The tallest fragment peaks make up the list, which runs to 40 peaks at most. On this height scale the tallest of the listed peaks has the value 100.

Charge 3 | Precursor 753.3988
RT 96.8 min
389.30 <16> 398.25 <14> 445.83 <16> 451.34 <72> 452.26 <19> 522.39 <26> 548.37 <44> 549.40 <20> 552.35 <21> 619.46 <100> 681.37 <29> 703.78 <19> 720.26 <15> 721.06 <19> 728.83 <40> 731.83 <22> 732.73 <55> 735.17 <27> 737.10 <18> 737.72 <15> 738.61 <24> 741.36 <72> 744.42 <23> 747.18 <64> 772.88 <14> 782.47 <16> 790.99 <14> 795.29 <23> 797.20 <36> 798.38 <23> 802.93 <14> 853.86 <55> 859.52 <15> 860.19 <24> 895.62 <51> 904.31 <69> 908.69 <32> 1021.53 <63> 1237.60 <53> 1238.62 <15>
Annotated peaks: 451.34 (y11 3+), 522.39 (y13 3+), 552.35 (a2), 619.46 (y10 2+), 681.37 (y6), 732.73 (y12 2+ or b9 2+), 795.29 (b4), 908.69 (b5), 1021.53 (b6), 1237.60 (y10), 1238.62 (y10 isotope)
Candidate: [TMTpro]-QFNTLIPWC[Carbamidomethyl]LPHTGNR
Estimated probability: 90%
Modified residues: a TMTpro tag on the N-terminus and carbamidomethylation on C9 | Elemental formula: C96[13C]7H157N27[15N]2O26S | Calculated monoisotopic mass: 2257.1751 Da | Precursor error: -0.2 ppm | Intensity explained: 37% | Residues the ladder does not order: Q1-N3, P7-L10, P11-R16

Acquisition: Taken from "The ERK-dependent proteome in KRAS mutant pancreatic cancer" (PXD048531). Organism: Homo sapiens. Sample details: material: cultured cells; health: pancreatic ductal adenocarcinoma (KRAS mutant); extract: total peptides (global proteome); multiplexed conditions: SCH772984 1 uM vs vehicle (DMSO), 1 h and 24 h; fraction: 8. Proteolysis: trypsin. Fragment spectra were generated by CID and measured on Orbitrap Fusion Lumos. Expect fragment mass errors of up to 0.5 m/z.